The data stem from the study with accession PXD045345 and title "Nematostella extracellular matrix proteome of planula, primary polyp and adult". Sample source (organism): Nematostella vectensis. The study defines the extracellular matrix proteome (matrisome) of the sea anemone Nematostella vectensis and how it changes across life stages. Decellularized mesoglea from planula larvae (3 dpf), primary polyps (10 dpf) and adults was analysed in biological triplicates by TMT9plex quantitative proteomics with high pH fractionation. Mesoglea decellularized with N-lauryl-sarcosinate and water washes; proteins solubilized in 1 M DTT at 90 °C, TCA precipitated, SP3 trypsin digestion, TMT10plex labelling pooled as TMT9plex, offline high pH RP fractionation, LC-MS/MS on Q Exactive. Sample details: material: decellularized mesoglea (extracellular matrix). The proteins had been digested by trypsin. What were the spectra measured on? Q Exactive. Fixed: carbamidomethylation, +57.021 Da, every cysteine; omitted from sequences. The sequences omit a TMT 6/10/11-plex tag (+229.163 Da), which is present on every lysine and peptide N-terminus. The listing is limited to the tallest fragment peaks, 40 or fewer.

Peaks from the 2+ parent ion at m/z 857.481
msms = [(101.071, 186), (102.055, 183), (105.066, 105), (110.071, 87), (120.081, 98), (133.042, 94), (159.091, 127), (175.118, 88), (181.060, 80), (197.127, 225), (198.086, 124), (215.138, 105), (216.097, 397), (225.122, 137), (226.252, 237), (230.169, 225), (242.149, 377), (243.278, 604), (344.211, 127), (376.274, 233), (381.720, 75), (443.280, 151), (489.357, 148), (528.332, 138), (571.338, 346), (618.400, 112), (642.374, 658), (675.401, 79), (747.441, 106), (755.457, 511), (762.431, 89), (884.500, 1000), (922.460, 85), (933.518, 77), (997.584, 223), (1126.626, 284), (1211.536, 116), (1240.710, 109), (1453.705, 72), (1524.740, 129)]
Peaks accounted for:
884.500 → b6+
642.374 → b4+
755.457 → b5+
242.149 → y2-H2O+
571.338 → b3+
1126.626 → b8+
230.169 → whole tag
997.584 → b7+
101.071 → immonium Q
102.055 → immonium E
443.280 → b2+
344.211 → b1+
Leading candidate: NVQALEIELQSQL (0.99)
PTMs: only the fixed ones
Chemical formula: C72[13C]4H129N18[15N]O25
Monoisotopic mass: 1712.9512 Da
Share of listed intensity explained: 51%
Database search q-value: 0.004
Protein match: Keratin, type I cytoskeletal 10 (KRT10, P13645)
Observed mass: 1712.947 Da
Termini: one end was not made by the enzyme